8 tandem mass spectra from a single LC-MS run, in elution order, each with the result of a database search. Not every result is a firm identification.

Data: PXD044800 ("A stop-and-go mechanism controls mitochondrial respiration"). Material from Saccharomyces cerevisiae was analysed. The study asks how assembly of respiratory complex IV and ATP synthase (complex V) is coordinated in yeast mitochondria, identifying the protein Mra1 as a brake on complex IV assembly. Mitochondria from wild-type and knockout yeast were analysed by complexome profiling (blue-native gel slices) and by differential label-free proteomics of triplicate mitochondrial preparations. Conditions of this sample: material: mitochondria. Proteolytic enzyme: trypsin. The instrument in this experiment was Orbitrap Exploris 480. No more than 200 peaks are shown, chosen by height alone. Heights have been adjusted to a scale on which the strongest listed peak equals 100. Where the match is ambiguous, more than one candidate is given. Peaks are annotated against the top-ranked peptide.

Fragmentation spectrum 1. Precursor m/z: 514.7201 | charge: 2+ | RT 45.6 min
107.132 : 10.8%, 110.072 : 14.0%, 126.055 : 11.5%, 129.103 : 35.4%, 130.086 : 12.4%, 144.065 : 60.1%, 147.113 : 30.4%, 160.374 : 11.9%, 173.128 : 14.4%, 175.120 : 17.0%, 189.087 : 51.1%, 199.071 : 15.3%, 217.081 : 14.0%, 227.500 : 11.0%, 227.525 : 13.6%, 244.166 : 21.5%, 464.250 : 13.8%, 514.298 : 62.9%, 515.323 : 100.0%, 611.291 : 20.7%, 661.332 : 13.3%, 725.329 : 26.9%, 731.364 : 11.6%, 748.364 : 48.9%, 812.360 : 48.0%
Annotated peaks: 129.103 (y1-H2O), 130.086 (y1-NH3), 147.113 (y1), 189.087 (a2), 199.071 (b2-H2O), 217.081 (b2), 464.250 (y3), 611.291 (y4), 661.332 (y5-CH4SO), 725.329 (y5), 748.364 (y6-CH4SO), 812.360 (y6)
Candidate: DTSNM[Oxidation]W[Dioxidation]VK
ID confidence: 90%
Mods: oxidation on M5 and dioxidation on W6
Error: -2.3 ppm
Explained intensity: 48%
Protein match: Cytochrome c oxidase subunit 13, mitochondrial (COX13, P32799)
Residues the ladder does not order: D1-T2, W6-V7

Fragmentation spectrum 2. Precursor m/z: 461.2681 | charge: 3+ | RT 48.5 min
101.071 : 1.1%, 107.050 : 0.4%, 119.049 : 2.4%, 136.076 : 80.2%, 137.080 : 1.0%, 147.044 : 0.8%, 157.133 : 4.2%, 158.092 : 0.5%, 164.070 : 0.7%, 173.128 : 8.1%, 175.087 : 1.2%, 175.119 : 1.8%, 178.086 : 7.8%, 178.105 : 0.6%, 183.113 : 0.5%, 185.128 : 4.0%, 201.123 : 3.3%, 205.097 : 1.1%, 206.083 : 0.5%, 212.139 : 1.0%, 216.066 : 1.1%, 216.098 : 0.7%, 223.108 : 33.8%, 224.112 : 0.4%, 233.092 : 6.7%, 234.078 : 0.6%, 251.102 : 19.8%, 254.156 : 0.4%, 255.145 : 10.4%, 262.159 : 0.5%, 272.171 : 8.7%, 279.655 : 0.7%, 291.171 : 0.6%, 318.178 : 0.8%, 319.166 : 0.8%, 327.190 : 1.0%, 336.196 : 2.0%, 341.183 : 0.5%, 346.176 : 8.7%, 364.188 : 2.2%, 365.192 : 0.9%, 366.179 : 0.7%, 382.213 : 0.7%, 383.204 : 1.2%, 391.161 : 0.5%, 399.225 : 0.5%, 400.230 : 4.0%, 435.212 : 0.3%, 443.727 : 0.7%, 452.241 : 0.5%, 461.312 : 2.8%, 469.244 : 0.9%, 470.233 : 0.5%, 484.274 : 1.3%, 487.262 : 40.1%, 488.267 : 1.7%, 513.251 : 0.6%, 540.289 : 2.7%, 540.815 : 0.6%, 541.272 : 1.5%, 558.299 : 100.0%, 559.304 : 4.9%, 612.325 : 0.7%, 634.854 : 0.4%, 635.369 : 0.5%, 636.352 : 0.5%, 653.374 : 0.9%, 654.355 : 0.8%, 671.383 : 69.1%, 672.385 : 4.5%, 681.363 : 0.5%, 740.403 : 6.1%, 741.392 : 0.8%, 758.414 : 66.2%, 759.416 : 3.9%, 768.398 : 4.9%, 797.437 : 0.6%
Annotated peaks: none made
Candidate: unknown

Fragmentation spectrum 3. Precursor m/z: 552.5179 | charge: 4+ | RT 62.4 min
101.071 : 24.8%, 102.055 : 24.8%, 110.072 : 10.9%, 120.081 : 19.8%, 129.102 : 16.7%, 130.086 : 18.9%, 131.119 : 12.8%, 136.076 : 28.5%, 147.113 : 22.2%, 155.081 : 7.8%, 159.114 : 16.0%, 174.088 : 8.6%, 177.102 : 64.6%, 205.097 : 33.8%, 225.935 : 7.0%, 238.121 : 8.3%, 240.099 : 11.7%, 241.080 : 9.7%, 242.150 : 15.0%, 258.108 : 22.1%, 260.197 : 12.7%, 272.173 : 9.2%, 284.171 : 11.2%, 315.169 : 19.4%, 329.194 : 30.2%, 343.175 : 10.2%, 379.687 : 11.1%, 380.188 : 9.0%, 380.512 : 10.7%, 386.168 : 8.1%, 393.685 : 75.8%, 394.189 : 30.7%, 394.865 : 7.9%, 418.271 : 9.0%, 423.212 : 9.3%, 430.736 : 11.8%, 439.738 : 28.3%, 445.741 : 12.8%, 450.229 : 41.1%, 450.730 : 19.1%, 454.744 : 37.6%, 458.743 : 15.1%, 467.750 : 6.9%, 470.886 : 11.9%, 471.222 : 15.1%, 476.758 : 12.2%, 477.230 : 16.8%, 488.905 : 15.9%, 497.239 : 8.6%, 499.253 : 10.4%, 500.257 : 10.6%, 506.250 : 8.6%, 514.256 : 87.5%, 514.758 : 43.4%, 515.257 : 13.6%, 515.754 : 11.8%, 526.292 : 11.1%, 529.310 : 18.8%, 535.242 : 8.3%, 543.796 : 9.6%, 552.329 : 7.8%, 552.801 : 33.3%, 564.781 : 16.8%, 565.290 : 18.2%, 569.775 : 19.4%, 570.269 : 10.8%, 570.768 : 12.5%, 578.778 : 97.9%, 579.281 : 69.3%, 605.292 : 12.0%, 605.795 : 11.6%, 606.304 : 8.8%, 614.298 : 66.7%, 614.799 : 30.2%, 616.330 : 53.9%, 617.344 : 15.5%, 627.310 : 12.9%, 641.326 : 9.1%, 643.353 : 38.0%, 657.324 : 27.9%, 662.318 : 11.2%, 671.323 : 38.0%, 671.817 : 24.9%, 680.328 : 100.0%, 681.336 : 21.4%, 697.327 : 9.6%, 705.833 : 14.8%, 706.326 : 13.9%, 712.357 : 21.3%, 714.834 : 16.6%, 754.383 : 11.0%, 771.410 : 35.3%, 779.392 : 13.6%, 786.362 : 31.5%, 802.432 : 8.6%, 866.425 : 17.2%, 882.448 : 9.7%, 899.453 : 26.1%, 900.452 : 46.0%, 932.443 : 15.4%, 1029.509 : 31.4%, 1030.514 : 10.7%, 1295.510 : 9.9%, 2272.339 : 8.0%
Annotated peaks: 101.071 (Q immonium), 102.055 (E immonium), 110.072 (H immonium), 129.102 (y1-H2O), 130.086 (y1-NH3), 147.113 (y1), 240.099 (int QE-H2O), 242.150 (int IQ), 258.108 (int QE), 260.197 (y2), 343.175 (b8+++), 393.685 (b6++), 394.189 (b6++ 13C), 418.271 (y4), 423.212 (b3), 450.229 (b7++), 450.730 (b7++ 13C), 514.256 (b8++), 514.758 (b8++ 13C), 515.257 (b8++ 13C2), 515.754 (b8++ 13C3), 569.775 (b9-H2O++), 570.269 (b9-NH3++), 570.768 (b9-NH3++ 13C), 578.778 (b9++), 579.281 (b9++ 13C), 605.292 (b10-H2O++), 605.795 (b10-H2O++ 13C), 614.298 (b10++), 614.799 (b10++ 13C), 616.330 (y6-CH4SO), 657.324 (b5), 662.318 (y6-H2O), 671.323 (b11++), 680.328 (y6), 681.336 (y6 13C), 705.833 (b12-H2O++), 706.326 (b12-NH3++), 714.834 (b12++), 779.392 (y7), 786.362 (b6), 802.432 (y8-CH4SO), 866.425 (y8), 899.453 (b7)
Candidate: [Formyl]-HRTPHEIQEANSVDM[Oxidation]SALK
ID confidence: 70%
Lower-ranked matches: HRT[Formyl]PHEIQEANSVDM[Oxidation]SALK [10%]; something unlisted [20%]

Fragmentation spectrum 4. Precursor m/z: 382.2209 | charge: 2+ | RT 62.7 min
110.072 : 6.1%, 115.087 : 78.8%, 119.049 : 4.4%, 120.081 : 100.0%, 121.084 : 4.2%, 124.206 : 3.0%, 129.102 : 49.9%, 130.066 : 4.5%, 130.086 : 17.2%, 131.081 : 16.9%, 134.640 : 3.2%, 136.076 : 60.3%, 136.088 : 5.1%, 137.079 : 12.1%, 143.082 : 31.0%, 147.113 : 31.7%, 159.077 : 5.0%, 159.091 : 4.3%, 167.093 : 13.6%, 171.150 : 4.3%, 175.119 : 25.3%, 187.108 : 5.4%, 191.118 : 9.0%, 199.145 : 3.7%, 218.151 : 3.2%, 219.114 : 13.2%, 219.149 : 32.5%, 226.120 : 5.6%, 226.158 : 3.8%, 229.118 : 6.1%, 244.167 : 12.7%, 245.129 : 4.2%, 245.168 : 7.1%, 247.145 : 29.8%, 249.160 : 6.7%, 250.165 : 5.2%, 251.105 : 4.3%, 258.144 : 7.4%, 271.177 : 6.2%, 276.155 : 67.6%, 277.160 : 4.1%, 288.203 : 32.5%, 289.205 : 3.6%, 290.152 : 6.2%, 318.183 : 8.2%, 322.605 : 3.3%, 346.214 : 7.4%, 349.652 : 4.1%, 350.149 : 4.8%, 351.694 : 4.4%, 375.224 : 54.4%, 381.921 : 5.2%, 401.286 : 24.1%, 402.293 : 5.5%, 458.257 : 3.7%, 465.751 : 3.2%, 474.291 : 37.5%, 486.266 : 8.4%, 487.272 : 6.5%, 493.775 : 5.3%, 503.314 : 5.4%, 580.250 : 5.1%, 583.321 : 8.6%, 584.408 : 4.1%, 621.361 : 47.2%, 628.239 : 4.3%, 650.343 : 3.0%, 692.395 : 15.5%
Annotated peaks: none made
Candidate: none found

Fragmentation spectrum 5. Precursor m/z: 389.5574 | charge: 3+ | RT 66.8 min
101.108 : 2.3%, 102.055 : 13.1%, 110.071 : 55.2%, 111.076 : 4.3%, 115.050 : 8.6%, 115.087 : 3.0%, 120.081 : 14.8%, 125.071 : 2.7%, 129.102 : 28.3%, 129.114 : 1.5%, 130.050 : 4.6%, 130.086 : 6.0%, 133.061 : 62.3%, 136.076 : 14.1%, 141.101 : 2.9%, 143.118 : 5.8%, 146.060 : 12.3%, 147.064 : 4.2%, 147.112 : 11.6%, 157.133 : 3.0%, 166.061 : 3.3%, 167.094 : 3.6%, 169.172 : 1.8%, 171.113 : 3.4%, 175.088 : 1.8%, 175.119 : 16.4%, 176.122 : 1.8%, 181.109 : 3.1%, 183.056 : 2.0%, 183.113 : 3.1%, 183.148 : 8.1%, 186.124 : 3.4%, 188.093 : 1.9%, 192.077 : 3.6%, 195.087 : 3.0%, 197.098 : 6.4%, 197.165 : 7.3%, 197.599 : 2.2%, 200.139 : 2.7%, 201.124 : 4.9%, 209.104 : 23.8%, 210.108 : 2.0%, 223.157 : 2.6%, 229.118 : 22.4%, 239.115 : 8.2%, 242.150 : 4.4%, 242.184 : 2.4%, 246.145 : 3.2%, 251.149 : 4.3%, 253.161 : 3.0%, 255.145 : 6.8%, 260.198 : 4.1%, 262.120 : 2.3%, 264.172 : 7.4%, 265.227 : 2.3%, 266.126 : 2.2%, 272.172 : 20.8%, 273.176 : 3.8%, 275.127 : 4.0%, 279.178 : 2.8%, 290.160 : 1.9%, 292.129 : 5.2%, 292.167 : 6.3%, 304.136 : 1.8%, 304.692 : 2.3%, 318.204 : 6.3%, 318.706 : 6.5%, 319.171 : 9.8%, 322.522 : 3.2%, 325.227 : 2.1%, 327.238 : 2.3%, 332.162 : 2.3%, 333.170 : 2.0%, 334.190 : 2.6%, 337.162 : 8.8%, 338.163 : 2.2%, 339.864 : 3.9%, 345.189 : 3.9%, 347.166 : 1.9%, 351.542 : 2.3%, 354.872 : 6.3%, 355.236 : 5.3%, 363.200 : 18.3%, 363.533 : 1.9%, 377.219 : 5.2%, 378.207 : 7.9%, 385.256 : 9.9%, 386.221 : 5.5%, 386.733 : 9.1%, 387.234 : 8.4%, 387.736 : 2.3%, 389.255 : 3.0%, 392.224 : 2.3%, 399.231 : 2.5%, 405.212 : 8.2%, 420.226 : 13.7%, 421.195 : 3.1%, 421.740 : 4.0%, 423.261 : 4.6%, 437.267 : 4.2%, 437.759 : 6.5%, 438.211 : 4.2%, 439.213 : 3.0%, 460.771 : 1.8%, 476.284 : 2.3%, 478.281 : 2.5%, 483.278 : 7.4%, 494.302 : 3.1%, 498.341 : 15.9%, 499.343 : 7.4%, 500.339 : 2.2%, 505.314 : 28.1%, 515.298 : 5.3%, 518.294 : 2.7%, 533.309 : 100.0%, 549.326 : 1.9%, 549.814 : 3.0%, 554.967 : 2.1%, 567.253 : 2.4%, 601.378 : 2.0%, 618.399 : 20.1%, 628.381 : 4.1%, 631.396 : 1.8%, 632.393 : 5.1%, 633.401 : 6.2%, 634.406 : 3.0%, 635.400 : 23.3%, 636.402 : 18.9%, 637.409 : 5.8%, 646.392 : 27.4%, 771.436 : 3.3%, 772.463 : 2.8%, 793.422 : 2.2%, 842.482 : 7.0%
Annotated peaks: 101.108 (K immonium), 129.102 (y1-H2O), 130.086 (y1-NH3), 136.076 (Y immonium), 147.112 (y1), 242.184 (y2-H2O), 260.198 (y2), 304.692 (y4++), 351.542 (y8+++), 378.207 (b4-H2O), 386.221 (y5++), 421.740 (y6++), 423.261 (y3), 478.281 (y7++), 518.294 (y8-NH3++), 771.436 (y5), 842.482 (y6)
Candidate: NPIAYK[Carbamidomethyl]YIK
ID confidence: 40%
Lower-ranked matches: something unlisted [60%]

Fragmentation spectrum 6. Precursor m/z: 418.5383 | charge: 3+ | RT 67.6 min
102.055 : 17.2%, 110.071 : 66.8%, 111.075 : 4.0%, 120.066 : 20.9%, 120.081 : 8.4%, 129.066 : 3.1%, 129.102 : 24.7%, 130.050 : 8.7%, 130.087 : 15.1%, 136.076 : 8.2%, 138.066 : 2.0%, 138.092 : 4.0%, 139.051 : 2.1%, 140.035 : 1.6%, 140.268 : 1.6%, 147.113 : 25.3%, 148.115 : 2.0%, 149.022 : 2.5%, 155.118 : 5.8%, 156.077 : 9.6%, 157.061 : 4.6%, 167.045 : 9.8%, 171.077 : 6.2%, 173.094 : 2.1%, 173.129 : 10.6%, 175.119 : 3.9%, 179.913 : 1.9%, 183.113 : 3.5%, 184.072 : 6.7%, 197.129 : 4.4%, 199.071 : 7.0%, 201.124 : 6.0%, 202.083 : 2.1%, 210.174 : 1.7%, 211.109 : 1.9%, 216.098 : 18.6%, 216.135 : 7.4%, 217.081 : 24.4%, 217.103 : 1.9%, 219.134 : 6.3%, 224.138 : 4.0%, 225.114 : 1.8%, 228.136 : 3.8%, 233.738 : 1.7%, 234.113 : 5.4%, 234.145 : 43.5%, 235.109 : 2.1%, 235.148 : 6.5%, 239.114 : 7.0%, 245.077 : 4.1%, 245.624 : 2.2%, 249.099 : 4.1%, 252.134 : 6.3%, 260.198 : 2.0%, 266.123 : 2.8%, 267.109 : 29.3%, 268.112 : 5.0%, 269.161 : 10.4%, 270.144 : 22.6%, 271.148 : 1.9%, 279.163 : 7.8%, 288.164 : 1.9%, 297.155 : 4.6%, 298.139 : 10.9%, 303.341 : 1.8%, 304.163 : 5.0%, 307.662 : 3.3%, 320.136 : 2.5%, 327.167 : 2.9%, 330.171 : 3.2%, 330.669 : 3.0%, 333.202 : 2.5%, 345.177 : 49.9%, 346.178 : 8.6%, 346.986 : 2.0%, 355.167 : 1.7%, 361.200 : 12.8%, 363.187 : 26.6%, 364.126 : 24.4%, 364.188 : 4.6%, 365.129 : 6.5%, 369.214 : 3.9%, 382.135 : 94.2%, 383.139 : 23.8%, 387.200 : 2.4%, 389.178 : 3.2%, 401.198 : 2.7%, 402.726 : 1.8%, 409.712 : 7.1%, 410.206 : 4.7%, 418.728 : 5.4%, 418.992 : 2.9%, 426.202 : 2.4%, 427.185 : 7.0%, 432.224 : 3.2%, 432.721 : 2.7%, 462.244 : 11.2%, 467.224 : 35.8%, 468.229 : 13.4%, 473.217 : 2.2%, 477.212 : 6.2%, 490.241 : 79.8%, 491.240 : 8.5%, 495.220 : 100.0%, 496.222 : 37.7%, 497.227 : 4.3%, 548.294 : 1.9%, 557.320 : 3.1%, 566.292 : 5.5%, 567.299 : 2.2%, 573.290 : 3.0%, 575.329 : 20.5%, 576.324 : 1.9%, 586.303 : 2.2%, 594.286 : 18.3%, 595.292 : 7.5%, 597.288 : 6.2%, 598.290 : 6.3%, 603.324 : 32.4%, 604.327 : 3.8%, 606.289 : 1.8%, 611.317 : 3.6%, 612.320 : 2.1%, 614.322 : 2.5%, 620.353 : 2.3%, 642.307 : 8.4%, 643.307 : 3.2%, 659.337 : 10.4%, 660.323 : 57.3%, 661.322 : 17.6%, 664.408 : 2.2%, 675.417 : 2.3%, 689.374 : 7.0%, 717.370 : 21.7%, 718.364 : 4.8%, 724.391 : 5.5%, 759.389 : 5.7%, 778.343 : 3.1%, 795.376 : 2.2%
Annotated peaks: 102.055 (E immonium), 110.071 (H immonium), 111.075 (H immonium 13C), 129.102 (y1-H2O), 130.087 (y1-NH3), 147.113 (y1), 148.115 (y1 13C), 173.094 (y3-H2O++), 173.129 (int SI-CO), 183.113 (int SI-H2O), 199.071 (int ES-H2O), 201.124 (int SI), 216.135 (y2-H2O), 217.081 (int ES), 234.145 (y2), 235.148 (y2 13C), 239.114 (a2), 245.077 (int ED), 249.099 (b2-H2O), 267.109 (b2), 268.112 (b2 13C), 298.139 (int N[Ammonia-loss]SI), 345.177 (y3-H2O), 346.178 (y3-H2O 13C), 363.187 (y3), 364.126 (b3-H2O), 364.188 (y3 13C), 365.129 (b3-H2O 13C), 382.135 (b3), 383.139 (b3 13C), 427.185 (int N[Ammonia-loss]SIE), 467.224 (a4), 468.229 (a4 13C), 477.212 (b4-H2O), 495.220 (b4), 496.222 (b4 13C), 497.227 (b4 13C2), 566.292 (a5), 567.299 (a5 13C), 594.286 (b5), 595.292 (b5 13C), 642.307 (y6-H2O), 643.307 (y6-H2O 13C), 660.323 (y6), 661.322 (y6 13C), 759.389 (y7), 778.343 (b7)
Candidate: HEDLVN[Ammonia-loss]SIESK
ID confidence: 70%
Lower-ranked matches: something unlisted [30%]

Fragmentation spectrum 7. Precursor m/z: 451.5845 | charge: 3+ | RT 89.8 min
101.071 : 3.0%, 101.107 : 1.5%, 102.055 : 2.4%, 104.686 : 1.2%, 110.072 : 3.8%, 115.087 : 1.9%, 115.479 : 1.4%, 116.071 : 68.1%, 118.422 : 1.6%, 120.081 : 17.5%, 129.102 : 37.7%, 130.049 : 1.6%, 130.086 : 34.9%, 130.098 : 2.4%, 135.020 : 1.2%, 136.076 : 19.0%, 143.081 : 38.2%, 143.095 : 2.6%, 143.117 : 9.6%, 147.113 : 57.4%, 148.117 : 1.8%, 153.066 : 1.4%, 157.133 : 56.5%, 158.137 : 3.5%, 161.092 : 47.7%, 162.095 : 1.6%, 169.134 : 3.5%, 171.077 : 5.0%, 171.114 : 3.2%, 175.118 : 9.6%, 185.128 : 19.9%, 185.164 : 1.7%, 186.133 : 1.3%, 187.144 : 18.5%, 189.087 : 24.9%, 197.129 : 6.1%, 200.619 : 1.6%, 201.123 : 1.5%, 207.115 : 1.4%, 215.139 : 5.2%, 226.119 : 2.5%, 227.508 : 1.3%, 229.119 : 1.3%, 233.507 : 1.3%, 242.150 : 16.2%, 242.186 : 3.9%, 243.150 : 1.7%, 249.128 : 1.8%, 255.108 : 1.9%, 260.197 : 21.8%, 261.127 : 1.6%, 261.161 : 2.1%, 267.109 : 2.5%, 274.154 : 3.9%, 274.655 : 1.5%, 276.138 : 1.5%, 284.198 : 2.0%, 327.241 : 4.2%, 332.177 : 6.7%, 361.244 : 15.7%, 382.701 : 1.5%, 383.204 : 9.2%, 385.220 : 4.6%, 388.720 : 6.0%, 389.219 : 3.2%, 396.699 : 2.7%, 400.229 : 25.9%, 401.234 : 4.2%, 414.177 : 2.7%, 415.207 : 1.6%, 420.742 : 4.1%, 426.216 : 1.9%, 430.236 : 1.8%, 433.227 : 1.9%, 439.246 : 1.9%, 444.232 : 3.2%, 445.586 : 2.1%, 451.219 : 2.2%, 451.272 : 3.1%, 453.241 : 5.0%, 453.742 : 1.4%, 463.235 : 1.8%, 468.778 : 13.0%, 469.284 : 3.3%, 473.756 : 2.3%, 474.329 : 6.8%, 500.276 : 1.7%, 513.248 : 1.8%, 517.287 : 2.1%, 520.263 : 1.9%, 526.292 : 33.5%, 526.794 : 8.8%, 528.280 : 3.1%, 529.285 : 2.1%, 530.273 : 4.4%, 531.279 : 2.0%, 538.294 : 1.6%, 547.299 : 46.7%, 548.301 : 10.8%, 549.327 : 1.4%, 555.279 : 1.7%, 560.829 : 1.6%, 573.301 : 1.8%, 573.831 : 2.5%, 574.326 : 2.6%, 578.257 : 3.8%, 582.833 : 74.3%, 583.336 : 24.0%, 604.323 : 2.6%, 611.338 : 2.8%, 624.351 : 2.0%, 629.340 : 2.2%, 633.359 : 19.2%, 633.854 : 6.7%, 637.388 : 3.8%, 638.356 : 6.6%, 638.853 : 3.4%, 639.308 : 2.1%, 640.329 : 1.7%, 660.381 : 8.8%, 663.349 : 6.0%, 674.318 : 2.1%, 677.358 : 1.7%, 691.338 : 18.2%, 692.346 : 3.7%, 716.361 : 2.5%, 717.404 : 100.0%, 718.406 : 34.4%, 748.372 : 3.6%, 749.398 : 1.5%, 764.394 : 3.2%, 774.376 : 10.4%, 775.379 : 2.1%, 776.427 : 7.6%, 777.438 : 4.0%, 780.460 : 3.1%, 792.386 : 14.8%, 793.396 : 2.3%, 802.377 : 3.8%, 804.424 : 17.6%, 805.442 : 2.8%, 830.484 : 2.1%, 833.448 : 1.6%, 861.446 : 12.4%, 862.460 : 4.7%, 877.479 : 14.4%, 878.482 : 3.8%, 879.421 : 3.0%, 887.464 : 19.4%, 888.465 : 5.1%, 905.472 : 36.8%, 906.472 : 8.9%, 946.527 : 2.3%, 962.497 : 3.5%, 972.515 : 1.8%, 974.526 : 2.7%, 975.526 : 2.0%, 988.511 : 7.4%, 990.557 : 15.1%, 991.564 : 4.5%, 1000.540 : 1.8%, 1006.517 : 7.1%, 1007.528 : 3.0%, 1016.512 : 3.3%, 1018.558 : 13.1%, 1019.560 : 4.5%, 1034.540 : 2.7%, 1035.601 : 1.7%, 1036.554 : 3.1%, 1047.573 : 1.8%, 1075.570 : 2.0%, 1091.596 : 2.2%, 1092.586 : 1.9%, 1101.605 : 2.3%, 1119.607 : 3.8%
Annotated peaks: 101.107 (K immonium), 129.102 (y1-H2O), 130.086 (y1-NH3), 136.076 (Y immonium), 147.113 (y1), 148.117 (y1 13C), 161.092 (a2), 162.095 (a2 13C), 171.077 (b2-H2O), 189.087 (b2), 242.186 (y2-H2O), 260.197 (y2), 361.244 (y3), 385.220 (int LDR), 445.586 (precursor-H2O+++), 468.778 (y7++), 469.284 (y7++ 13C), 474.329 (y4), 517.287 (y8-H2O++), 526.292 (y8++), 526.794 (y8++ 13C), 528.280 (int LDRE[Methyl]), 529.285 (int LDRE[Methyl] 13C), 573.301 (b5), 573.831 (y9-H2O++), 574.326 (y9-NH3++), 578.257 (int DRE[Methyl]Y), 582.833 (y9++), 583.336 (y9++ 13C), 624.351 (y10-H2O++), 633.359 (y10++), 637.388 (y5), 716.361 (b6), 879.421 (b7)
Candidate: STLDRE[Methyl]YITLK
ID confidence: 70%
Lower-ranked matches: STLDR[Methyl]EYITLK [15%]
Protein match: Cytochrome b-c1 complex subunit 2, mitochondrial (QCR2, P07257)

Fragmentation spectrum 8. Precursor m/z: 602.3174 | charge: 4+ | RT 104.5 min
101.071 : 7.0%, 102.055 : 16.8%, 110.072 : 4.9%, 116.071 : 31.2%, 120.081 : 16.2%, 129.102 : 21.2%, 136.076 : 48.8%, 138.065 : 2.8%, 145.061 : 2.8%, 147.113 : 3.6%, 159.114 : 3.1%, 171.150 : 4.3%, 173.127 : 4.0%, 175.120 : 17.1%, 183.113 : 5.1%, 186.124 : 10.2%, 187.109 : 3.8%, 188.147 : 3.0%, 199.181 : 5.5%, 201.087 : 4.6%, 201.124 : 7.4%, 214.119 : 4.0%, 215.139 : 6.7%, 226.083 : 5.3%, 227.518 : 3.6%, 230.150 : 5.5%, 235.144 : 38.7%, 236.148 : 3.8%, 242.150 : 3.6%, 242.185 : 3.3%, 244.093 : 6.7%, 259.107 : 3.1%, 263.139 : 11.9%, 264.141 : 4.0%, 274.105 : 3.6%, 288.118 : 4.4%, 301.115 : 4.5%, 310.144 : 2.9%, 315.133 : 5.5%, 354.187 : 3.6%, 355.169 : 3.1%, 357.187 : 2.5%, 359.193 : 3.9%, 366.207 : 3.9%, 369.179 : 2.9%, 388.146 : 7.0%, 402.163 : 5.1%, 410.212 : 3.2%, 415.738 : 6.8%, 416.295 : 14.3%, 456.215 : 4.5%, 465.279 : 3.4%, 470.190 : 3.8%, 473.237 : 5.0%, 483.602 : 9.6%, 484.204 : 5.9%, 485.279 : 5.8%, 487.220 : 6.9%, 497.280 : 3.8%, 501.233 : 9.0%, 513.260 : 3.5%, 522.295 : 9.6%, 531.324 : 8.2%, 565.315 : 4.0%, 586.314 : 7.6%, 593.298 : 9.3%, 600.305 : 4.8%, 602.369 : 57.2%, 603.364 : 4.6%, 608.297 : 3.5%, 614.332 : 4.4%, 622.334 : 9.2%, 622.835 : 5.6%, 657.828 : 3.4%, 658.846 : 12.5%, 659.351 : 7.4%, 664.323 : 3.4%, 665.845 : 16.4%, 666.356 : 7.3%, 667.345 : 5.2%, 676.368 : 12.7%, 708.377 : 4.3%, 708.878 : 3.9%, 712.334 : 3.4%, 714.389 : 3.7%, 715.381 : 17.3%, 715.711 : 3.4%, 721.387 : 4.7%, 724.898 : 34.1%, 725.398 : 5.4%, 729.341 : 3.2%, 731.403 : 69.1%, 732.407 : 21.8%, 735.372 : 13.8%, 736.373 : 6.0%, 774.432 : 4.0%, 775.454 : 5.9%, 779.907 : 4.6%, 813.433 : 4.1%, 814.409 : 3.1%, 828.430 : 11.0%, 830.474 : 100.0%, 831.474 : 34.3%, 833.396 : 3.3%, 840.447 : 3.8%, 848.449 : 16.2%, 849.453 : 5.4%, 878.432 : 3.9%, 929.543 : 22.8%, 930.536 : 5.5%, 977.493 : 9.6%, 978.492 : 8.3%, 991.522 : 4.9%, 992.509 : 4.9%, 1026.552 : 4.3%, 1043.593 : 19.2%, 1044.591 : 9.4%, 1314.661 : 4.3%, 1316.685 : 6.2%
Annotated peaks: 102.055 (E immonium), 136.076 (Y immonium), 145.061 (int SG), 159.114 (int VS-CO), 175.120 (y1), 186.124 (int NV-CO), 187.109 (int VS), 201.087 (int GE[Methyl]), 214.119 (int NV), 226.083 (int EN-H2O), 230.150 (int TK), 235.144 (a2), 236.148 (a2 13C), 242.185 (int LK), 244.093 (int EN), 263.139 (b2), 264.141 (b2 13C), 288.118 (int SGE[Methyl]), 359.193 (int TKE), 366.207 (y6++), 402.163 (int SGE[Methyl]N), 415.738 (y7++), 416.295 (y3), 465.279 (y8++), 473.237 (int TKEN), 522.295 (y9++), 531.324 (y4), 622.334 (y11++), 622.835 (y11++ 13C), 665.845 (y12++), 714.389 (y6-NH3), 715.381 (y13++), 731.403 (y6), 732.407 (y6 13C), 735.372 (b6), 736.373 (b6 13C), 779.907 (y14++), 813.433 (y7-NH3), 830.474 (y7), 831.474 (y7 13C), 848.449 (b7), 849.453 (b7 13C), 929.543 (y8), 977.493 (b8), 978.492 (b8 13C), 1026.552 (y9-NH3), 1043.593 (y9), 1044.591 (y9 13C)
Candidate: VYTKENLEVSGE[Methyl]NVVEADLKR
ID confidence: 75%
Lower-ranked matches: VYTKENLE[Methyl]VSGENVVEADLKR [10%]; something unlisted [15%]
Protein match: Cytochrome b-c1 complex subunit 2, mitochondrial (QCR2, P07257)